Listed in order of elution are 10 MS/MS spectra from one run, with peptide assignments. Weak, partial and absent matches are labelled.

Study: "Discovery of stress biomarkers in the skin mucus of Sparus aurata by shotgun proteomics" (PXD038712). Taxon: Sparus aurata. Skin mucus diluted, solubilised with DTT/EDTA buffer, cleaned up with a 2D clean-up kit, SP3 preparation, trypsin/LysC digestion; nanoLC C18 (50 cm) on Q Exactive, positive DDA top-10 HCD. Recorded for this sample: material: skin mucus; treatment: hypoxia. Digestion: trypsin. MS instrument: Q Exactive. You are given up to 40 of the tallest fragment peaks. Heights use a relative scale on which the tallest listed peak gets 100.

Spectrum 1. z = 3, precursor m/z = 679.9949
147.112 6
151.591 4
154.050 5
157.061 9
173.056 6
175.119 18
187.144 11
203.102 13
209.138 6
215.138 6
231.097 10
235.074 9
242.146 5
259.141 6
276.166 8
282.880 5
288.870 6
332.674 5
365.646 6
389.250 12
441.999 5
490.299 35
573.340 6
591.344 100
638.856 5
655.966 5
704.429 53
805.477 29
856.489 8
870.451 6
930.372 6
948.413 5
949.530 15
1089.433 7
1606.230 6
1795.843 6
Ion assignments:
| m/z | ion |
|---|---|
| 175.119 | y1 |
| 276.166 | y2 |
| 389.250 | y3 |
| 490.299 | y4 |
| 591.344 | y5 |
| 704.429 | y6 |
| 805.477 | y7 |
| 949.530 | y9 |
| 231.097 | b2 |
| 259.141 | y2-NH3 |
| 573.340 | y5-H2O |
| 203.102 | a2 |
| 173.056 | DG internal |
| 187.144 | TI-CO internal |
| 215.138 | TI internal |
Plausible peptides:
1) TERHSSTSSDGSTITTITR at M+1, very likely, 90%
Formula: C80H137N27O35

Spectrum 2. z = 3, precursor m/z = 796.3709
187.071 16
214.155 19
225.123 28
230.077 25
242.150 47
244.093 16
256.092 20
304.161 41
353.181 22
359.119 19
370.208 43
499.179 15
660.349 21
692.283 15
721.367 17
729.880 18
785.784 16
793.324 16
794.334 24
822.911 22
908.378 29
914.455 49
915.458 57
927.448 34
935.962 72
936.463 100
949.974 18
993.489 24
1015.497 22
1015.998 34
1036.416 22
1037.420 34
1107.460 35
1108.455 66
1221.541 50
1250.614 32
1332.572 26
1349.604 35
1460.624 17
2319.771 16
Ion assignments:
| m/z | ion |
|---|---|
| 660.349 | y6 |
| 729.880 | y12++ |
| 822.911 | y14++ |
| 935.962 | y16++ |
| 230.077 | b3 |
| 359.119 | b4 |
| 721.367 | y12-NH3++ |
| 927.448 | y16-NH3++ |
| 499.179 | b6-H2O |
| 936.463 | y16++ 13C |
Plausible peptides:
1) DGGESAPEGEQQTQ[+0.9840]RRPAYPGR, long shot, 30%
2) DGGESAPEGEQ[+0.9840]QTQRRPAYPGR, long shot, 30%
3) DGGESAPEGEQQ[+0.9840]TQRRPAYPGR, long shot, 25%

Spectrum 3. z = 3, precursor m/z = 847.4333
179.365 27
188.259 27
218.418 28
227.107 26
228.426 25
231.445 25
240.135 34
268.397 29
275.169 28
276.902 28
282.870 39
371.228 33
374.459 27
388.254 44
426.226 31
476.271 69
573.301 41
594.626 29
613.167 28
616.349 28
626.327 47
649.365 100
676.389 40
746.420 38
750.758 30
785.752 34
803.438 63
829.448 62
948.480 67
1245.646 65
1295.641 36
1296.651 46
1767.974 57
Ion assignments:
| m/z | ion |
|---|---|
| 388.254 | y4 |
| 616.349 | y6 |
| 948.480 | y10 |
| 1245.646 | y13 |
| 1295.641 | b14 |
| 371.228 | y4-NH3 |
| 1296.651 | b14 13C |
Plausible peptides:
1) TASGSPRPAGRAGQ[+0.9840]PTVTSGSPMAAVK, toss-up, 60%
2) something unlisted, toss-up, 40%

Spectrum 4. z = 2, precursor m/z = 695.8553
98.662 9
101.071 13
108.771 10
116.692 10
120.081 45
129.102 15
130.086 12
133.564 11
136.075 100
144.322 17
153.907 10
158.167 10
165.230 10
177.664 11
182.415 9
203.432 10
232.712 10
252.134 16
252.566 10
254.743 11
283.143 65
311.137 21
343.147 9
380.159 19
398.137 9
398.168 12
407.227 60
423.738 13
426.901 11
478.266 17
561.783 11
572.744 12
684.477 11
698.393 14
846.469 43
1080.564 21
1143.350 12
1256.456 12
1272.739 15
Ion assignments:
| m/z | ion |
|---|---|
| 407.227 | y3 |
| 478.266 | y4 |
| 846.469 | y8 |
| 423.738 | y8++ |
| 1080.564 | y10 |
| 311.137 | b2 |
| 398.168 | b3 |
| 129.102 | y1-H2O |
| 130.086 | y1-NH3 |
| 380.159 | b3-H2O |
| 283.143 | a2 |
| 120.081 | imm. F |
| 136.075 | imm. Y |
Plausible peptides:
1) YFSFPATVAPYK, very likely, 90%
Formula: C70H95N13O17
Error: -0.6 ppm

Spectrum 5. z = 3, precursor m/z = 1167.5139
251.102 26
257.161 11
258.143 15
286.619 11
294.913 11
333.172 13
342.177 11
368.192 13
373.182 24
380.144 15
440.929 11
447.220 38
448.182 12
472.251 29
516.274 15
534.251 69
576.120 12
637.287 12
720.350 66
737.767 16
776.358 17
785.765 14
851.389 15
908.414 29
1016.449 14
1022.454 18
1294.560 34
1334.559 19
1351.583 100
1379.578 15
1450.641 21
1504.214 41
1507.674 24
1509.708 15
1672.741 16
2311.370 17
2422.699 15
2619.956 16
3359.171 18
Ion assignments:
| m/z | ion |
|---|---|
| 447.220 | y4 |
| 534.251 | y5 |
| 720.350 | y7 |
| 851.389 | y8 |
| 908.414 | y9 |
| 1022.454 | y10 |
| 1294.560 | y13 |
| 1351.583 | y14 |
| 1450.641 | y15 |
| 1507.674 | y16 |
| 373.182 | b3 |
| 472.251 | b4 |
| 258.143 | y2-H2O |
| 1334.559 | y14-NH3 |
| 776.358 | b7-NH3 |
| 251.102 | SY internal |
Plausible peptides:
1) N[+0.9840]TRVSYASDGLDGMAGSFYGVGGTNNGMSVSGNEK, very likely, 90%
Formula: C144H222N42O56S2
Error: -1.6 ppm

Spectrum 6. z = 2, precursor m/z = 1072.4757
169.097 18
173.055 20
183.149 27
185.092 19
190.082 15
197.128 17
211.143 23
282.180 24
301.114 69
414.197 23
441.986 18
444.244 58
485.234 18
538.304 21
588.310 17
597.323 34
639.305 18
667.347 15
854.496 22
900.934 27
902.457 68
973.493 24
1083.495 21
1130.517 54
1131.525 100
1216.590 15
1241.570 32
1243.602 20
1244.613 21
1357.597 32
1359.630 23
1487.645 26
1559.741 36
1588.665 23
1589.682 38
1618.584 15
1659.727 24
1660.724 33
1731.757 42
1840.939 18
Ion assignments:
| m/z | ion |
|---|---|
| 538.304 | y4 |
| 667.347 | y5 |
| 1083.495 | y9 |
| 1241.570 | y11 |
| 1487.645 | y13 |
| 1659.727 | y15 |
| 173.055 | b2 |
| 301.114 | b3 |
| 414.197 | b4 |
| 485.234 | b5 |
| 639.305 | b7-H2O |
| 1660.724 | y15 13C |
Plausible peptides:
1) N[+0.9840]GQLAATMDSAGETEEFIMK, very likely, 95%
Formula: C89H142N22O35S2
Error: -3.8 ppm

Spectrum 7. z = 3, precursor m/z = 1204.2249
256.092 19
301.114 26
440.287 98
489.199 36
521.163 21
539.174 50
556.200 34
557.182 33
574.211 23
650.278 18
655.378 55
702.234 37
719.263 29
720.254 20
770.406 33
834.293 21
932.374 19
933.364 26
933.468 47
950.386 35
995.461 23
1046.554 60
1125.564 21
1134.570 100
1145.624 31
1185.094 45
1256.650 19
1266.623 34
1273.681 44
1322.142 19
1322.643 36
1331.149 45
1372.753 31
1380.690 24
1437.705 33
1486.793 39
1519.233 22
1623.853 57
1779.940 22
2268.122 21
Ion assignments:
| m/z | ion |
|---|---|
| 440.287 | y4 |
| 655.378 | y6 |
| 770.406 | y7 |
| 933.468 | y8 |
| 1046.554 | y9 |
| 1145.624 | y10 |
| 1273.681 | y11 |
| 1372.753 | y12 |
| 1486.793 | y13 |
| 1623.853 | y14 |
| 1779.940 | y16 |
| 2268.122 | y20 |
| 1134.570 | y20++ |
| 1185.094 | y21++ |
| 1266.623 | y22++ |
| 1331.149 | y23++ |
| 1380.690 | y24++ |
| 1437.705 | y25++ |
| 1519.233 | y26++ |
| 301.114 | b3 |
| 574.211 | b6 |
| 950.386 | b9 |
| 1256.650 | y11-NH3 |
| 1125.564 | y20-H2O++ |
| 1322.142 | y23-H2O++ |
| 1322.643 | y23-NH3++ |
| 556.200 | b6-H2O |
| 557.182 | b6-NH3 |
| 719.263 | b7-H2O |
| 720.254 | b7-NH3 |
| 834.293 | b8-NH3 |
| 932.374 | b9-H2O |
| 933.364 | b9-NH3 |
| 489.199 | PFEN[+0.9840] internal |
Plausible peptides:
1) DNADGTYNVEYTPFEN[+0.9840]GVHNVQVLYDNTPVPK, very likely, 90%
Formula: C160H232N40O56
Error: -0.2 ppm

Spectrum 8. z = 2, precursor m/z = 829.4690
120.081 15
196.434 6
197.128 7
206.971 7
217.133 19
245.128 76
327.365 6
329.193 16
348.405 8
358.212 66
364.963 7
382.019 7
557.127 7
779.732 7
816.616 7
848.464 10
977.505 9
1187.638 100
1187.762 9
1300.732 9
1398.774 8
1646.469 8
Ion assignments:
| m/z | ion |
|---|---|
| 329.193 | y3 |
| 848.464 | y8 |
| 977.505 | y9 |
| 1187.638 | y11 |
| 1300.732 | y12 |
| 245.128 | b2 |
| 358.212 | b3 |
| 217.133 | a2 |
| 120.081 | imm. F |
Plausible peptides:
1) PFLLPIEGVYSIPGR, very likely, 90%
Formula: C80H124N18O20
Error: -0.3 ppm

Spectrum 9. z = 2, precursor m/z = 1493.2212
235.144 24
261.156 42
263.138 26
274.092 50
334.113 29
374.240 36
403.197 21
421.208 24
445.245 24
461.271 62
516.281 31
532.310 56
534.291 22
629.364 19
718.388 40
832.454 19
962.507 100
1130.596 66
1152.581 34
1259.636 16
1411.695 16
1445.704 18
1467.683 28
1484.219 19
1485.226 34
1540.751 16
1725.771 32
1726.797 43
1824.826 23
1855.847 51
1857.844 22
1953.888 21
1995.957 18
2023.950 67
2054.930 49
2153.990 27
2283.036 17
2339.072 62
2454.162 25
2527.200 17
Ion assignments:
| m/z | ion |
|---|---|
| 261.156 | y3 |
| 374.240 | y4 |
| 461.271 | y5 |
| 532.310 | y6 |
| 718.388 | y7 |
| 962.507 | y9 |
| 1130.596 | y11 |
| 1259.636 | y12 |
| 1445.704 | y14 |
| 1725.771 | y16 |
| 1824.826 | y17 |
| 1953.888 | y18 |
| 2054.930 | y19 |
| 2153.990 | y20 |
| 2339.072 | y23 |
| 1411.695 | y28++ |
| 263.138 | b2 |
| 421.208 | b4 |
| 534.291 | b5 |
| 832.454 | b9 |
| 1540.751 | b15 |
| 1726.797 | b17 |
| 1855.847 | b18 |
| 2023.950 | b20 |
| 2454.162 | b23 |
| 403.197 | b4-H2O |
| 516.281 | b5-H2O |
| 629.364 | b6-H2O |
| 235.144 | a2 |
| 1995.957 | a20 |
| 1484.219 | prec-H2O++ |
Plausible peptides:
1) YVASLLGGAVTEVEEGEEPAPFWASLGGK and a sodium ion in place of a proton (+21.982 Da), position not fixed by the fragments, very likely, 90%

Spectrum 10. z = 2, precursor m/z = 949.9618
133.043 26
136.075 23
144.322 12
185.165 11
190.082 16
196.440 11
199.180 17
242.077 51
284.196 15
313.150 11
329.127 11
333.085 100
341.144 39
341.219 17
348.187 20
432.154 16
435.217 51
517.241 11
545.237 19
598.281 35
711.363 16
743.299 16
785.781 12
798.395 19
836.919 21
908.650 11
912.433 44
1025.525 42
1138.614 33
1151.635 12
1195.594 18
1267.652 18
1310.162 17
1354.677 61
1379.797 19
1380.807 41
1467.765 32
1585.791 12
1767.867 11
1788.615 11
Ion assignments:
| m/z | ion |
|---|---|
| 348.187 | y3 |
| 435.217 | y4 |
| 598.281 | y5 |
| 711.363 | y6 |
| 798.395 | y7 |
| 912.433 | y8 |
| 1025.525 | y9 |
| 1138.614 | y10 |
| 1267.652 | y11 |
| 1354.677 | y12 |
| 1467.765 | y13 |
| 333.085 | b3 |
| 432.154 | b4 |
| 545.237 | b5 |
| 743.299 | b7-H2O |
| 517.241 | a5 |
| 341.219 | LIN internal |
| 133.043 | imm. C(cam) |
| 136.075 | imm. Y |
Plausible peptides:
1) DGC[+57.0215]VLSELINSLYSSNK, near certain, 99%
Formula: C80H131N21O30S
Error: -0.1 ppm